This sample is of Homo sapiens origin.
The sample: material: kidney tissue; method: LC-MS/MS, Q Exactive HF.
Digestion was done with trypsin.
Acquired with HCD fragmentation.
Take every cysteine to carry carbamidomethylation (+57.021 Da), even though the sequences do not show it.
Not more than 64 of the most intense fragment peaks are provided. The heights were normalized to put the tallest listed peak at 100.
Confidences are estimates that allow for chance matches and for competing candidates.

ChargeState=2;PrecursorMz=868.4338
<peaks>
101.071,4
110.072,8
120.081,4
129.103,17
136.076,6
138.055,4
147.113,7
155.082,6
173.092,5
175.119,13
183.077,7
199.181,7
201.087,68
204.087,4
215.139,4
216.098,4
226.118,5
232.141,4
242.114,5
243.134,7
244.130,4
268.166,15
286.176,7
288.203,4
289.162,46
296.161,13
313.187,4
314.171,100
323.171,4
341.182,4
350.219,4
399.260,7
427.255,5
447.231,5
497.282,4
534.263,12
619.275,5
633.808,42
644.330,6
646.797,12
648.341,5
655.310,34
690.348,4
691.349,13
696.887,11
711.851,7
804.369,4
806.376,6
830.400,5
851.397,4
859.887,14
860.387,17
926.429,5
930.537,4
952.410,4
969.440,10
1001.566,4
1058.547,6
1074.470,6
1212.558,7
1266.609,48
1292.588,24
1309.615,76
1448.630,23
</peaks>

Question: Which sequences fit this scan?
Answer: EAIIPGSVYDRSSQ(+0.98)GR, probability 95%

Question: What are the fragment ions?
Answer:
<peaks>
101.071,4 [unassigned]
110.072,8 [unassigned]
120.081,4 [unassigned]
129.103,17 [unassigned]
136.076,6 [imm. Y]
138.055,4 [unassigned]
147.113,7 [unassigned]
155.082,6 [internal PG]
173.092,5 [a2]
175.119,13 [y1]
183.077,7 [b2-H2O]
199.181,7 [unassigned]
201.087,68 [b2]
204.087,4 [unassigned]
215.139,4 [unassigned]
216.098,4 [unassigned]
226.118,5 [internal GSV-H2O]
232.141,4 [y2]
242.114,5 [internal PGS]
243.134,7 [unassigned]
244.130,4 [internal GSV]
268.166,15 [internal IPG]
286.176,7 [a3]
288.203,4 [unassigned]
289.162,46 [unassigned]
296.161,13 [b3-H2O]
313.187,4 [unassigned]
314.171,100 [b3]
323.171,4 [unassigned]
341.182,4 [internal PGSV]
350.219,4 [unassigned]
399.260,7 [a4]
427.255,5 [b4]
447.231,5 [unassigned]
497.282,4 [unassigned]
534.263,12 [unassigned]
619.275,5 [internal PGSVYD]
633.808,42 [unassigned]
644.330,6 [unassigned]
646.797,12 [y12-NH3++]
648.341,5 [unassigned]
655.310,34 [y12++]
690.348,4 [unassigned]
691.349,13 [y6]
696.887,11 [unassigned]
711.851,7 [y13++]
804.369,4 [unassigned]
806.376,6 [y7]
830.400,5 [unassigned]
851.397,4 [unassigned]
859.887,14 [unassigned]
860.387,17 [unassigned]
926.429,5 [unassigned]
930.537,4 [unassigned]
952.410,4 [y8-NH3]
969.440,10 [y8]
1001.566,4 [unassigned]
1058.547,6 [unassigned]
1074.470,6 [unassigned]
1212.558,7 [y11]
1266.609,48 [unassigned]
1292.588,24 [y12-NH3]
1309.615,76 [y12]
1448.630,23 [unassigned]
</peaks>